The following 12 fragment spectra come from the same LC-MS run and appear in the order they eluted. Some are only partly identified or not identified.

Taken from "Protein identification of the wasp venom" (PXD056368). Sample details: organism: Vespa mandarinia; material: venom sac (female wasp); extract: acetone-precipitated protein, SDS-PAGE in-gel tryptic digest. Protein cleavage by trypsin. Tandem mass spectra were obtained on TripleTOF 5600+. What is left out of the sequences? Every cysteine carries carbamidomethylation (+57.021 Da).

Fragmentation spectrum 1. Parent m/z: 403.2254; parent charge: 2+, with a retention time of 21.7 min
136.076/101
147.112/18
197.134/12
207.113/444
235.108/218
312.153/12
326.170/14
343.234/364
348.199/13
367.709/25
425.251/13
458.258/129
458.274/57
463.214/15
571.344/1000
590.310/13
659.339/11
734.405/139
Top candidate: AYIDPVK
Conf.: 0.99
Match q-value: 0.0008
Fragment annotation: imm Y 136.076, y1 147.112, a2 207.113, b2 235.108, DPV internal 312.153, IDP internal 326.170, y3 343.234, y6^2 367.709, y4 458.258, b4 463.214, y5 571.344, b6 659.339, y6 734.405

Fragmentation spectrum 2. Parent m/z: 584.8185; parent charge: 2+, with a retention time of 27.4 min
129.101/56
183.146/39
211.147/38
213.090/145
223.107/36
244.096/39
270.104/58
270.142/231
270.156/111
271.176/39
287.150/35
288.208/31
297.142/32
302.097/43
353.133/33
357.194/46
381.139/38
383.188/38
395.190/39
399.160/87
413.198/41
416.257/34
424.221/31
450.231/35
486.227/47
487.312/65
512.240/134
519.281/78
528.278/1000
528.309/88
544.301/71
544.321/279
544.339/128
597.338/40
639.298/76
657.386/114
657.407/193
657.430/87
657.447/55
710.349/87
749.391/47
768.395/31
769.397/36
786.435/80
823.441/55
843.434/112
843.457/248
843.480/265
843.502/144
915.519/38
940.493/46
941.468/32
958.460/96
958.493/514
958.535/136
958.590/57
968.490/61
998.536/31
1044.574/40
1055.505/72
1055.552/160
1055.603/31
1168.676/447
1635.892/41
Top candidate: IPDGELGAQLR
Conf.: 0.99
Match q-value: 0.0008
Fragment annotation: a2 183.146, b2 211.147, y2-NH3 271.176, y2 288.208, DGE internal 302.097, b4 383.188, y3 416.257, b5 512.240, y10-H2O^2 519.281, y10^2 528.278, y5 544.321, y6 657.407, y7 786.435, y8 843.457, y9-H2O 940.493, y9-NH3 941.468, y9 958.493, y10 1055.552

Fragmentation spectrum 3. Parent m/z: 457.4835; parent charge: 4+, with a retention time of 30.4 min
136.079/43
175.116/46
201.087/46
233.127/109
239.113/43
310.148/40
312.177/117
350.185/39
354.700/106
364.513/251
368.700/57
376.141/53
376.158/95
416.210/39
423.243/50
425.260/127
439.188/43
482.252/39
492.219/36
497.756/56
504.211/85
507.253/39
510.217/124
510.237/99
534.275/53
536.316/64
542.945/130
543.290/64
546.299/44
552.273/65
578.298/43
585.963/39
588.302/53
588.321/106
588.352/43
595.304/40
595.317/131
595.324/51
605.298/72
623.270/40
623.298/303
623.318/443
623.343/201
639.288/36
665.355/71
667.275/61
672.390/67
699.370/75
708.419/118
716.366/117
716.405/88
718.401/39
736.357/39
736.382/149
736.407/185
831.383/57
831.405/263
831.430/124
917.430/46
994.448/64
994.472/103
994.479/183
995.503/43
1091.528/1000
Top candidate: AETHALLPYDQYLHR
Conf.: 0.99
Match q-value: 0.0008
Fragment annotation: y1 175.116, b2 201.087, TH internal 239.113, THA internal 310.148, y2 312.177, y5-NH3^2 350.185, y8^3 364.513, b7^2 368.700, y6^2 416.210, y3 425.260, b4 439.188, b5-H2O 492.219, PYDQ internal 504.211, b5 510.237, y13^3 542.945, y14^3 585.963, y4 588.321, a6 595.317, b6-H2O 605.298, b6 623.318, y5-NH3 699.370, b7-H2O 718.401, b7 736.407, y6 831.405, y7 994.472, y8 1091.528

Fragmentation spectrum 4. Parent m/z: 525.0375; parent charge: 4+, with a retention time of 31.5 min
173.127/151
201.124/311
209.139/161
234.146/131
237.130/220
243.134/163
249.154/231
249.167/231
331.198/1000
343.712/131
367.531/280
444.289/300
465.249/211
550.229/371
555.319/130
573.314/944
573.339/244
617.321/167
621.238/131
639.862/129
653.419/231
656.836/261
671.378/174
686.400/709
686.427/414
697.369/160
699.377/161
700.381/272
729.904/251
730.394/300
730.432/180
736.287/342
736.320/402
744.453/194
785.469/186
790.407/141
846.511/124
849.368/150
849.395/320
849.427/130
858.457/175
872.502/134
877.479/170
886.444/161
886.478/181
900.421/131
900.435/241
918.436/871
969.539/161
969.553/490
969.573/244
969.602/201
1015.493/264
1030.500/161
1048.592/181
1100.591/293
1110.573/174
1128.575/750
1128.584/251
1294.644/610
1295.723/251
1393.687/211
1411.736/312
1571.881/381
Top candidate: HVIDSHTQPIPSVLEIPSK
Conf.: 0.99
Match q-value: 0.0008
Fragment annotation: a2 209.139, y2 234.146, b2 237.130, LE internal 243.134, y3 331.198, y6^2 343.712, y4 444.289, b4 465.249, y5-H2O 555.319, y5 573.314, b12^2 656.836, y6 686.400, b13-H2O^2 697.369, y7 785.469, y8 872.502, b8-H2O 900.435, b8 918.436, y9 969.553, b9 1015.493, b10-H2O 1110.573, b10 1128.575, b12-H2O 1294.644, b13 1411.736

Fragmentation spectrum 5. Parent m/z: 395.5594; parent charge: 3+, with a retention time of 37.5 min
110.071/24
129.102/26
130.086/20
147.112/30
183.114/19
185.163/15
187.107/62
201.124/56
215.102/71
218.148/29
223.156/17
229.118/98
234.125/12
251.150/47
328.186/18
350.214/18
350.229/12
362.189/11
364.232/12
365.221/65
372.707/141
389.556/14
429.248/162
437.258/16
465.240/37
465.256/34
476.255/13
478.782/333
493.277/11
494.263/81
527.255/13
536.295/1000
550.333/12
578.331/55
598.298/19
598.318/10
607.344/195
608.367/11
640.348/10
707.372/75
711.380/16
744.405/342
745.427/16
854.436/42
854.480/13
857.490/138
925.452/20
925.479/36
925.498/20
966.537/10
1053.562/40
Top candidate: IDVLHLEFAK
Conf.: 0.99
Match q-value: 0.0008
Fragment annotation: imm H 110.071, y1-H2O 129.102, y1-NH3 130.086, y1 147.112, y3^2 183.114, DV-CO internal 187.107, a2 201.124, DV internal 215.102, y2 218.148, LH-CO internal 223.156, b2 229.118, LH internal 251.150, b3 328.186, y3 365.221, y6^2 372.707, precursor-H2O^3 389.556, y7^2 429.248, y4-H2O 476.255, y8^2 478.782, LHLE internal 493.277, y4 494.263, y9^2 536.295, a5 550.333, b5 578.331, y5 607.344, y6 744.405, y7 857.490, y9-H2O 1053.562

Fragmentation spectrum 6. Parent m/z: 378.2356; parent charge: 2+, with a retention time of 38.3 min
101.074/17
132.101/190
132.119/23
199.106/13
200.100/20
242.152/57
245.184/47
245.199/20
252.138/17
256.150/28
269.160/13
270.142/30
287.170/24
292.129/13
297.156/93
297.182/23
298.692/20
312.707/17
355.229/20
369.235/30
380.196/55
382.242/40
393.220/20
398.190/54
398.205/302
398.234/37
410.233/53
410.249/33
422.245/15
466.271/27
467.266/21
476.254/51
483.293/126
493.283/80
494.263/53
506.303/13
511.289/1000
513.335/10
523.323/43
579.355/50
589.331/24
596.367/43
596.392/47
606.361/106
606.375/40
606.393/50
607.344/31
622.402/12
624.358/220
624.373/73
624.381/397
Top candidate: VVNPTLL
Conf.: 0.50
Fragment annotation: y1 132.101, PT internal 199.106, y2 245.184, precursor-H2O^2 369.235, a4 382.242, b4-NH3 393.220, b4 410.233, a5 483.293, b5-H2O 493.283, b5-NH3 494.263, b5 511.289, b6-H2O 606.361, b6-NH3 607.344, b6 624.373

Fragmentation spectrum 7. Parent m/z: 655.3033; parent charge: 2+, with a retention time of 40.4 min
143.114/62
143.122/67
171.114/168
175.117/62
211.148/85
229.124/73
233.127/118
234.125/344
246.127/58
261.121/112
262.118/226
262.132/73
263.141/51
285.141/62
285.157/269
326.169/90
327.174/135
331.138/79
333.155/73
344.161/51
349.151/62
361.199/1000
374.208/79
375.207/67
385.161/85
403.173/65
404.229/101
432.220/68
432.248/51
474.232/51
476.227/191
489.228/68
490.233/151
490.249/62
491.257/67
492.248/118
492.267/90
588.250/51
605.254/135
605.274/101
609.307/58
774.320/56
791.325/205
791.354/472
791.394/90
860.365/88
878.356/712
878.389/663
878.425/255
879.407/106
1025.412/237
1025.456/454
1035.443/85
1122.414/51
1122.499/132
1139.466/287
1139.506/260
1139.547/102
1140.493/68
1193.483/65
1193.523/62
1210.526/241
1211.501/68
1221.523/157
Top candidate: VANFSWEDWR
Conf.: 0.90
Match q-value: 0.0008
Fragment annotation: b2 171.114, y1 175.117, NF-CO internal 234.125, NF internal 262.118, b3 285.157, ANF internal 333.155, NFS internal 349.151, y2 361.199, a4 404.229, b4 432.220, y3 476.227, y4-NH3 588.250, y4 605.274, y5-NH3 774.320, y5 791.354, y6-H2O 860.365, y6 878.389, y7 1025.456, y8 1139.506, y9-NH3 1193.483, y9 1210.526

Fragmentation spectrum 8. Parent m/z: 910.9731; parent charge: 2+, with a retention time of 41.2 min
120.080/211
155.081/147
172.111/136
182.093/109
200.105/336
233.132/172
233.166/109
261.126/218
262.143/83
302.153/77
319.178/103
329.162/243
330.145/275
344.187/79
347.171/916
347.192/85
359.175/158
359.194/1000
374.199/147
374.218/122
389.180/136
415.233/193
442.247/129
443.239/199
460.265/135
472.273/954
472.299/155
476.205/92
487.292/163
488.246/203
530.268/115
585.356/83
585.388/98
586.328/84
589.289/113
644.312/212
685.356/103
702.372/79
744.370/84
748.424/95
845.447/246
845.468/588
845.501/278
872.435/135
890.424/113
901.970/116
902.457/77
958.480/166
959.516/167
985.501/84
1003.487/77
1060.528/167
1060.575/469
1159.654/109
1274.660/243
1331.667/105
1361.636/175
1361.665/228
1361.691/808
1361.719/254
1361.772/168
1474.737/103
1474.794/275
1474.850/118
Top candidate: QAFLSDVTNPYILPDK
Conf.: 0.99
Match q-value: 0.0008
Fragment annotation: imm F 120.080, a2 172.111, b2-H2O 182.093, b2 200.105, y2 262.143, a3 319.178, b3-H2O 329.162, b3-NH3 330.145, b3 347.171, y3 359.194, b4-H2O 442.247, y4 472.273, PYIL internal 487.292, b5-NH3 530.268, y5 585.356, b6-H2O 644.312, b7-NH3 744.370, y6 748.424, y7 845.468, precursor-H2O^2 901.970, precursor-NH3^2 902.457, b9-H2O 958.480, y8 959.516, y9 1060.575, y10 1159.654, y11 1274.660, b12-H2O 1331.667, y12 1361.691, y13 1474.794

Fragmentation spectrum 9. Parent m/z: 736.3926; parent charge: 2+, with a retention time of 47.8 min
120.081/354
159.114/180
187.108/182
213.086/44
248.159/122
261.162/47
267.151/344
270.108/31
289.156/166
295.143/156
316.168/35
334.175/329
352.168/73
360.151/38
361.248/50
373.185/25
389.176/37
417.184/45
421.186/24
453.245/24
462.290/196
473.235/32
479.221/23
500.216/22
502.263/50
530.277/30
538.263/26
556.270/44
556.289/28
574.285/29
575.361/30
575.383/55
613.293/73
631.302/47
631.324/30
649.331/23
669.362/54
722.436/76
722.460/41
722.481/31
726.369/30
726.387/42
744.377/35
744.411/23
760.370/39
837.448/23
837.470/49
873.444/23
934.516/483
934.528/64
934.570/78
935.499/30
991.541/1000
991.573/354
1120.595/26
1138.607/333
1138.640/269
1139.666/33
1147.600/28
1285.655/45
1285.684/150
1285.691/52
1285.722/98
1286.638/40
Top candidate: SVFFGPDFITITK
Conf.: 0.99
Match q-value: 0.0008
Fragment annotation: imm F 120.081, a2 159.114, b2 187.108, PD internal 213.086, y2 248.159, FF-CO internal 267.151, GPD internal 270.108, FF internal 295.143, b3-H2O 316.168, b3 334.175, y3 361.248, y4 462.290, PDFI internal 473.235, b5 538.263, PDFIT internal 574.285, y5 575.383, y6 722.436, y7 837.470, y8 934.528, y9 991.541, y10-H2O 1120.595, y10 1138.607, y11 1285.684

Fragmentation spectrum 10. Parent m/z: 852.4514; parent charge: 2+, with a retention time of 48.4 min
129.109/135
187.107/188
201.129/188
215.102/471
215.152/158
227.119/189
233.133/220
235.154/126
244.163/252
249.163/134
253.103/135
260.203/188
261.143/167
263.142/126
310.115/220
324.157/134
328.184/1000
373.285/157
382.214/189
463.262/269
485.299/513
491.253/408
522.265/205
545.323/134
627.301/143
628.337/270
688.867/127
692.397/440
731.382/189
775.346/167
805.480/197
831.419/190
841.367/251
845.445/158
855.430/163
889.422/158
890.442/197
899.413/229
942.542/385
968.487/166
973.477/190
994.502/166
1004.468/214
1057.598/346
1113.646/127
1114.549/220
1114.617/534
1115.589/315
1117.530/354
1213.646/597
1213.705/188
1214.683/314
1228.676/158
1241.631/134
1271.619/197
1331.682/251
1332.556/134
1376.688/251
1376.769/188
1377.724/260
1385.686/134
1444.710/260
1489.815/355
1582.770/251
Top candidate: DVLYVGDHIFGDILK
Conf.: 0.99
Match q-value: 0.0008
Fragment annotation: a2 187.107, b2 215.102, GDH internal 310.115, b3 328.184, y3 373.285, y8-NH3^2 463.262, b4 491.253, y5 545.323, y12^2 688.867, y6 692.397, y7 805.480, b8 899.413, y8 942.542, b9-H2O 994.502, y11 1213.646, b13 1444.710, y13 1489.815

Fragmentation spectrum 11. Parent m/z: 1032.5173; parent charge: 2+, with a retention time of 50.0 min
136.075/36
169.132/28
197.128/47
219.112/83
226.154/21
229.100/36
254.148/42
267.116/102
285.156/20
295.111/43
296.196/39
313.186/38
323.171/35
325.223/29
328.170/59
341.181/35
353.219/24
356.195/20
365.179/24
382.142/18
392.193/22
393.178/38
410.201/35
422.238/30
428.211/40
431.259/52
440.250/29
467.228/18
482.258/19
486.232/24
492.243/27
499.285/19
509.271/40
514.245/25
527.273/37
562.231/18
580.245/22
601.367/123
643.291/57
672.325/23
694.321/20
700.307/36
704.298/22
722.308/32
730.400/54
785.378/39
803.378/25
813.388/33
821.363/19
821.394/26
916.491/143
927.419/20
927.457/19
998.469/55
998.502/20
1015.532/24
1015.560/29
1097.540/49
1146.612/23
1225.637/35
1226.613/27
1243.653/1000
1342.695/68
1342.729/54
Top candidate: YMSSGPVVPMVWEGLNAVK
Conf.: 0.99
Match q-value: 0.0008
Fragment annotation: imm Y 136.075, PV-CO internal 169.132, PV internal 197.128, PM internal 229.100, GPV internal 254.148, a2 267.116, GLN internal 285.156, b2 295.111, PVV internal 296.196, VPM internal 328.170, SGPV internal 341.181, GPVV internal 353.219, GLNA internal 356.195, b3 382.142, y4 431.259, WEGL internal 486.232, y9-H2O^2 499.285, PMVW internal 514.245, y6 601.367, PMVWE internal 643.291, a7 694.321, b7-H2O 704.298, b7 722.308, y7 730.400, b8-H2O 803.378, b8 821.394, y8 916.491, y9 1015.560, y10 1146.612, y11-H2O 1225.637, y11-NH3 1226.613, y11 1243.653, y12 1342.729

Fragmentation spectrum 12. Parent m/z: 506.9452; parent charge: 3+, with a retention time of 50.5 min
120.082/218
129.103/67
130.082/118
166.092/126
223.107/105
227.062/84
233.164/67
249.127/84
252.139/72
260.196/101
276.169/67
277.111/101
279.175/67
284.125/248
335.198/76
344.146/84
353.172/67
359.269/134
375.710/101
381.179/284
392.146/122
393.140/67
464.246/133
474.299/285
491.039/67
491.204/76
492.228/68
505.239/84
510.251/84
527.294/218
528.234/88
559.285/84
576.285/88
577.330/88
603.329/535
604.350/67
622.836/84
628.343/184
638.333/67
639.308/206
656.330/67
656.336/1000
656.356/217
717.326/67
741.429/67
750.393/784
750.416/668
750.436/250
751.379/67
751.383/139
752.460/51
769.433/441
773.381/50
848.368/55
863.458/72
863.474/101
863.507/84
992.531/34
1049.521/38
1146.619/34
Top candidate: KFPPGELFEDVIK
Conf.: 0.99
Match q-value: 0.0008
Fragment annotation: imm F 120.082, y1-H2O 129.103, y2 260.196, b2 276.169, PGE internal 284.125, EDV internal 344.146, y3 359.269, y6^2 375.710, FED internal 392.146, y12^3 464.246, y4 474.299, b5 527.294, y5 603.329, a6 628.343, b6-H2O 638.333, b6-NH3 639.308, b6 656.336, a7 741.429, y6 750.393, b7 769.433, y7 863.474, y8 992.531, y10 1146.619